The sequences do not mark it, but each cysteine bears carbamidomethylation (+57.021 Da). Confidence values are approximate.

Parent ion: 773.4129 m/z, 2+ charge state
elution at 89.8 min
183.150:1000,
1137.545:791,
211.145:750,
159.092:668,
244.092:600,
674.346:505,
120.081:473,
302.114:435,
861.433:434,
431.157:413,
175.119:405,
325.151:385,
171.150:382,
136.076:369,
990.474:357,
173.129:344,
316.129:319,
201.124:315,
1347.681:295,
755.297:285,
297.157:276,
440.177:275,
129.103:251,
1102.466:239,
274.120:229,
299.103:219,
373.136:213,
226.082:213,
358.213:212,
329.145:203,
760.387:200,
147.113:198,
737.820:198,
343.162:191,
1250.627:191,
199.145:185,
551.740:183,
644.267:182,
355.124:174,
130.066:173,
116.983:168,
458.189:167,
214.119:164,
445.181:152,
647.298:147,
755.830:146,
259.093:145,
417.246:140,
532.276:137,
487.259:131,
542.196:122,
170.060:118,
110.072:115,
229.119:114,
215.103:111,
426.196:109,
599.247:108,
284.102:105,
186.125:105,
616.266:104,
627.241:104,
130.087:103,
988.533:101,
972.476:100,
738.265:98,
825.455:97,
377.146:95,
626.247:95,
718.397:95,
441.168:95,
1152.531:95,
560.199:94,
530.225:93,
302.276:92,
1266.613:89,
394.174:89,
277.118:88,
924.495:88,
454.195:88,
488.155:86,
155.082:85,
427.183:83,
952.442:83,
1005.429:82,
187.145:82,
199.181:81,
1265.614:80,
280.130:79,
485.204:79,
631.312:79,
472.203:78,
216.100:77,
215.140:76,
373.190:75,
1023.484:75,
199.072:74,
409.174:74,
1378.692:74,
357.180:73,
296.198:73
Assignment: VVPLFETLDDLER (99%)
PTMs: none
Calculated monoisotopic mass: 1544.8086 Da
Cleavages seen: 10 of 12
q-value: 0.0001
Neutral mass: 1544.811 Da
Order not shown by the fragments: L11-E12
Marked peaks:
F immonium 120.081
a2 171.150
y1 175.119
b2 199.145
b3 296.198
internal PLF 358.213
y3 417.246
internal PLFE 487.259
y4 532.276
y5 647.298
y11++ 674.346
y6 760.387
y7 861.433
y8 990.474
y9 1137.545
y10 1250.627
y11 1347.681

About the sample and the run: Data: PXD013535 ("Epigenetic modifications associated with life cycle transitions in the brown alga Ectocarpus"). The sample comes from Ectocarpus siliculosus. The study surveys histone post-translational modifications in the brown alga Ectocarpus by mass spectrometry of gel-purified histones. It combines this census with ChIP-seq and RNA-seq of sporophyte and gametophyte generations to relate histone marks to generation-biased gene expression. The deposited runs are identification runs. The sample: strain: Ec32; material: histones from isolated nuclei; extract: acid-extracted histones, SDS-PAGE gel band, protease digest. Digested with trypsin. Tandem mass spectra were obtained on Q Exactive HF-X by means of HCD fragmentation.